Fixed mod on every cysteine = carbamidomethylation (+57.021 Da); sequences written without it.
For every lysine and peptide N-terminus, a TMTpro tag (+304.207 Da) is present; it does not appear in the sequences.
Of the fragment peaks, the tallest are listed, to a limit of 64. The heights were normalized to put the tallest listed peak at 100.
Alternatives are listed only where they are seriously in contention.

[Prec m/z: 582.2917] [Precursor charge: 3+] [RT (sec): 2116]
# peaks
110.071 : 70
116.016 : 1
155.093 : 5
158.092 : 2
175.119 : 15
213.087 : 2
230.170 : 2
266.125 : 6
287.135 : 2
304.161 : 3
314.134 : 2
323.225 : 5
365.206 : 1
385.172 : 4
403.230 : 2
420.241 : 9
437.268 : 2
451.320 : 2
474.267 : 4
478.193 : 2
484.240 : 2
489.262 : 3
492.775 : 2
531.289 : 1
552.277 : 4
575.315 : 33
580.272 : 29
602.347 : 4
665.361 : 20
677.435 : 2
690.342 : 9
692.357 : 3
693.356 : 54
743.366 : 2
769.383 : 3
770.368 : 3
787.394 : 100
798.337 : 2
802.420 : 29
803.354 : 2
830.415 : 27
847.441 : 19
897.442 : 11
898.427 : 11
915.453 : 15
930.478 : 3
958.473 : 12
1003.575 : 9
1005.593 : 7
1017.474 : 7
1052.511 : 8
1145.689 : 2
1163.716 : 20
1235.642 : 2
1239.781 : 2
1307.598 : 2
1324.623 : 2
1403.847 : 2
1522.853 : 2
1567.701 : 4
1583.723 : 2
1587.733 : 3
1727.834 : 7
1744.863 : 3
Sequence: DCLHQPDTAVER [very high]
Precursor error: -0.1 ppm; Bond coverage: 11 of 11; Protein match: Double C2-like domain-containing protein alpha (Doc2a, P70611); Position in protein: 374-385; Species: Rattus norvegicus; Measured neutral mass: 1743.853 Da; Residues the ladder does not order: none
Fragment annotation: 787.394 [y7]; 110.071 [imm(H)]; 693.356 [b3]; 575.315 [y5]; 802.420 [a4]; 580.272 [b2]; 830.415 [b4]; 665.361 [a3]; 175.119 [y1]; 915.453 [y8]; 958.473 [b5]; 898.427 [y8-NH3]; 897.442 [y8-H2O]; 420.241 [b1]; 690.342 [y6]; 1052.511 [y9]; 266.125 [int HQ]; 474.267 [y4]; 385.172 [int PDTA]; 552.277 [a2]; 930.478 [a5]; 770.368 [y7-NH3]; 769.383 [y7-H2O]; 1744.863 [parent]; 304.161 [y2]; 1324.623 [b9-H2O]; 287.135 [y2-NH3]; 314.134 [int PDT]; 403.230 [y3]; 484.240 [int PDTAV]; 213.087 [int PD]; 158.092 [y1-NH3]

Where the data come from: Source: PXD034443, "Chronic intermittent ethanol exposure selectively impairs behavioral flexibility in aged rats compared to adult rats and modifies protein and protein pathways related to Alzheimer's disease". The sample under study is from Rattus norvegicus. Experimental condition: material: hippocampus; time: young adult (8 weeks old at start); tmt mix: ethanol gavage and water gavage rats; fraction: 8. Peptides were generated by digestion with trypsin. What were the spectra measured on? Q Exactive HF.